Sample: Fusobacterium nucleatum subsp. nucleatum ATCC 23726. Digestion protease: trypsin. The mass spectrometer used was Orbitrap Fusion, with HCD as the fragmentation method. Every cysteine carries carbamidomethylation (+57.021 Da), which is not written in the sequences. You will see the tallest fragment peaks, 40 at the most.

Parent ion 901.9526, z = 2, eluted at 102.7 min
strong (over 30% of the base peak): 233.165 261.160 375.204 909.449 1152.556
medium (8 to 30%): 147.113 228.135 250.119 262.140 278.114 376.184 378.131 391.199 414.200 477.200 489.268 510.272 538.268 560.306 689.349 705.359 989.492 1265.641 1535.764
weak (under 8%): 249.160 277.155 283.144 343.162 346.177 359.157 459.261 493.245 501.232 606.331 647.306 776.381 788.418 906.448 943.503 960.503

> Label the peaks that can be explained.
147.113,y1 +K
262.140,y2 +D
376.184,y3 +N
489.268,y4 +L
560.306,y5 +A
689.349,y6 +E
788.418,y7 +V
989.492,y9 +SN
1152.556,y10 +Y
1265.641,y11 +L
261.160,b2 +FL
375.204,b3 +N
538.268,b4 +Y
359.157,y3-NH3
233.165,a2
510.272,a4
228.135,LN internal
249.160,YL-CO internal
250.119,NY-CO internal
277.155,YL internal
278.114,NY internal
343.162,NVE internal
391.199,LNY internal
414.200,NVEA internal

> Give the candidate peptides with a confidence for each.
FLNYLYSNVEALNDK 0.99

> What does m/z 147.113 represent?
m/z 147.113, ion y1, the last residue (K), charge 1+.

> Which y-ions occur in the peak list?
y1, y2, y3, y4, y5, y6, y7, y9, y10 and y11.

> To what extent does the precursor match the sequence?
By calculation the m/z is 901.9516, which means an error of +1.1 ppm.